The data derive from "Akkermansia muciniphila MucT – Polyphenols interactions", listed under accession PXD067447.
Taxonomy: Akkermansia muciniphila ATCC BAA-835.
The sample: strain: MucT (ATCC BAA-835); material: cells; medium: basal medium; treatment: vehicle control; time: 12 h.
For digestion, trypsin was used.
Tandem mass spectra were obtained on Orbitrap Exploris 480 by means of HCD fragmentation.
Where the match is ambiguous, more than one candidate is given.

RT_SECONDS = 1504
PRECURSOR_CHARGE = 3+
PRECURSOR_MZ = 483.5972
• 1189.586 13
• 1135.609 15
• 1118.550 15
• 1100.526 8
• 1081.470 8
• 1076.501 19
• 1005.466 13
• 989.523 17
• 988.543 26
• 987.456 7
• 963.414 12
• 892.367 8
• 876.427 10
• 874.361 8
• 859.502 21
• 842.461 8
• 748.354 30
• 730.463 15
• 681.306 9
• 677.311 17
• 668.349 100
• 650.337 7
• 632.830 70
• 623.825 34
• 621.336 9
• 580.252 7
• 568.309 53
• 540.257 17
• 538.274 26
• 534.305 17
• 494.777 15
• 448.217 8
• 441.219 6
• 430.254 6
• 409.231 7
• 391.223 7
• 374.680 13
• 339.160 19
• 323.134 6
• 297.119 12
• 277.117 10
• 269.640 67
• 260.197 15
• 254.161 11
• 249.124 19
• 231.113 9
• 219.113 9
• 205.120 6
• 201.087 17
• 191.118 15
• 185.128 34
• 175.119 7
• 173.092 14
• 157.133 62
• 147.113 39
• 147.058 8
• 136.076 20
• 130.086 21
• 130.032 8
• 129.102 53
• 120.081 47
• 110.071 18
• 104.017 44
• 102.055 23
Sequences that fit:
1) LAEFEESRNLLK (firm, 99%)
Mods: none; Precursor error: +1.8 ppm; Matched intensity: 57%; Backbone bonds with an ion: 9 of 11; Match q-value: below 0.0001; Protein match: Signal peptidase I (Amuc_1465, B2UL14); Residues: 69-80; Precursor neutral mass: 1447.770 Da; Order taken from the database: S7-N9
Ion assignments:
668.349  y11++
632.830  y10++
157.133  a2
129.102  y1-H2O
568.309  y9++
120.081  immonium F
147.113  y1
185.128  b2
623.825  y10-H2O++
988.543  y8
102.055  immonium E
130.086  y1-NH3
859.502  y7
249.124  internal EF-CO
1076.501  b9
201.087  internal AE
1135.609  y9
260.197  y2
730.463  y6
494.777  y8++
173.092  internal AE-CO
1189.586  b10
277.117  internal EF
430.254  y7++